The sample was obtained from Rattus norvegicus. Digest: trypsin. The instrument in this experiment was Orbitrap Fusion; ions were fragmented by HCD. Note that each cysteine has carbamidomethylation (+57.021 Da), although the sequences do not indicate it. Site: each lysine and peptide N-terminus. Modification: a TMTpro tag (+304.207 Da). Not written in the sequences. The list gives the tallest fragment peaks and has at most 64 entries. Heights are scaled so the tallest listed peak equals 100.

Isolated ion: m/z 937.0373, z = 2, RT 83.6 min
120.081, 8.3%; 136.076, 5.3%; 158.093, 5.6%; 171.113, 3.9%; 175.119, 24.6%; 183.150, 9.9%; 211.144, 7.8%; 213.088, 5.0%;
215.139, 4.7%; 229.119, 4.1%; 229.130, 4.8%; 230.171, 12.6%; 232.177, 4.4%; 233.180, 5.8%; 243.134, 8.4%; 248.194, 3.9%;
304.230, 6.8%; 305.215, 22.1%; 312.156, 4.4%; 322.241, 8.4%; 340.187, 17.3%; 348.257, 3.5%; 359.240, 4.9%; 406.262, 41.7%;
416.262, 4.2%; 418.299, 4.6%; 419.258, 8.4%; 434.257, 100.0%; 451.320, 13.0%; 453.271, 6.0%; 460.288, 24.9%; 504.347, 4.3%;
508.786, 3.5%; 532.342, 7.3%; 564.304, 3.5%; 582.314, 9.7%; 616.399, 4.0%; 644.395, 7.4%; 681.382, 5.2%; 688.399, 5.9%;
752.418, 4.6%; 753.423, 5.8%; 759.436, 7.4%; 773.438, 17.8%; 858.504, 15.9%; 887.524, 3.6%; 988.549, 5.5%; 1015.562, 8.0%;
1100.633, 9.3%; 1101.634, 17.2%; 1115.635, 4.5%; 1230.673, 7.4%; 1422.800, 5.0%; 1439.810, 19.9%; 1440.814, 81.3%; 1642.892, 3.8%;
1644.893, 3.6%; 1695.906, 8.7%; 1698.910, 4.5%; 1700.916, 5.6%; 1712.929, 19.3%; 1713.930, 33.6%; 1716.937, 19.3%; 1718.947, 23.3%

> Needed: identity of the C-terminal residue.
R = arginine.

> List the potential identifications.
EPLELEVAVETLAR, probability 99%

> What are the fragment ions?
158.093 -> y1-NH3 | 175.119 -> y1 | 229.130 -> y2-NH3 | 305.215 -> tag ion | 340.187 -> internal PLE | 359.240 -> y3 | 406.262 -> a1 | 434.257 -> b1 | 453.271 -> internal PLEL | 460.288 -> y4 | 582.314 -> internal PLELE | 616.399 -> a3 | 644.395 -> b3 | 681.382 -> internal PLELEV | 688.399 -> y6 | 759.436 -> y7 | 773.438 -> b4 | 858.504 -> y8 | 1015.562 -> b6 | 1100.633 -> y10 | 1439.810 -> y13